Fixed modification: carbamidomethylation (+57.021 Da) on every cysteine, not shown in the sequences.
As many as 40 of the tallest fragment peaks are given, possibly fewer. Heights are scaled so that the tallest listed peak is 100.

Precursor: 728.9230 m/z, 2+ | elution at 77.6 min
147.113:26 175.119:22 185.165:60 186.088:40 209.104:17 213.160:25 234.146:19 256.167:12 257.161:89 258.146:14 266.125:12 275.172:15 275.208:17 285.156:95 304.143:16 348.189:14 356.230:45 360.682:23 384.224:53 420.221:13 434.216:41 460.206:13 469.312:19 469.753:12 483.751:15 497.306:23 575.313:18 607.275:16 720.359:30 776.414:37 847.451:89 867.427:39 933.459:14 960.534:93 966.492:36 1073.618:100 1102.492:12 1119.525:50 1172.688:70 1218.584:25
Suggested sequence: GAGVVIIASEDAVKK, 99%
Modifications: none
Calculated monoisotopic mass: 1455.8297 Da
Precursor mass error: +1.2 ppm
Protein match: 3-ketoacyl-CoA thiolase, mitochondrial (Acaa2, P13437)
Residues: 256-270
Species: Rattus norvegicus
Observed mass: 1455.831 Da
Cleavage: one end was not made by the enzyme
Order not fixed by the main ion series: G1-G3, S9-V13
Interpreted peaks:
1073.618,y10
285.156,b4
960.534,y9
257.161,a4
847.451,y8
1172.688,y11
185.165,VI-28 internal
384.224,b5
356.230,a5
186.088,b3
776.414,y7
147.113,y1
213.160,VI internal
497.306,b6
469.312,a6
275.208,y2
256.167,GVV internal

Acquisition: The sample analysed here came from Rattus norvegicus. The sample: strain: Sprague-Dawley; material: liver; treatment: none (standard diet alone); dose: 0 mg/kg body weight; medium: standard diet; time: 12 weeks. Digestion: trypsin. MS/MS on Q Exactive, fragmentation by HCD.